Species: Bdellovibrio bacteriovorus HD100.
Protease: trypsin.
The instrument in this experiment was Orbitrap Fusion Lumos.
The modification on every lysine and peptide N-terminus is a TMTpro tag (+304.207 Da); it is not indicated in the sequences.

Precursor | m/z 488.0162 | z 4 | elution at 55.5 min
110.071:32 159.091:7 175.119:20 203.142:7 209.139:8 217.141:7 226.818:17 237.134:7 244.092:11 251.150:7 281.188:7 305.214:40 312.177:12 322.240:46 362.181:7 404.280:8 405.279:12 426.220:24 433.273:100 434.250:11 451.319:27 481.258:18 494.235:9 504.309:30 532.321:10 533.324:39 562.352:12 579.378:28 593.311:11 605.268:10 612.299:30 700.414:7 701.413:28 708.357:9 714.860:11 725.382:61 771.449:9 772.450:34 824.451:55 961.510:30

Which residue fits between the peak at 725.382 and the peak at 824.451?
Difference 99.069, in line with valine (V) (residue mass 99.068).

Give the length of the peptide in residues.
Number of residues: 13.

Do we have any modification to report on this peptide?
No, there is none to report.

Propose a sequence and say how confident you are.
QAQDQLHVLWNHR - very high

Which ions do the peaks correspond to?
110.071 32 Imm-H
159.091 7 Imm-W
175.119 20 y(1)
203.142 7 ?
209.139 8 internal HV-CO
217.141 7 ?
226.818 17 ?
237.134 7 internal HV
244.092 11 internal QD
251.150 7 internal LH
281.188 7 ?
305.214 40 tag ion
312.177 12 y(2)
322.240 46 ?
362.181 7 ?
404.280 8 ?
405.279 12 a(1)
426.220 24 y(3)
433.273 100 b(1)
434.250 11 ?
451.319 27 ?
481.258 18 y(7)++
494.235 9 internal DQLH
504.309 30 b(2)
532.321 10 ?
533.324 39 ?
562.352 12 ?
579.378 28 ?
593.311 11 y(9)-NH3++
605.268 10 ?
612.299 30 y(4)
700.414 7 ?
701.413 28 ?
708.357 9 y(5)-NH3
714.860 11 y(11)-NH3++
725.382 61 y(5)
771.449 9 ?
772.450 34 ?
824.451 55 y(6)
961.510 30 y(7)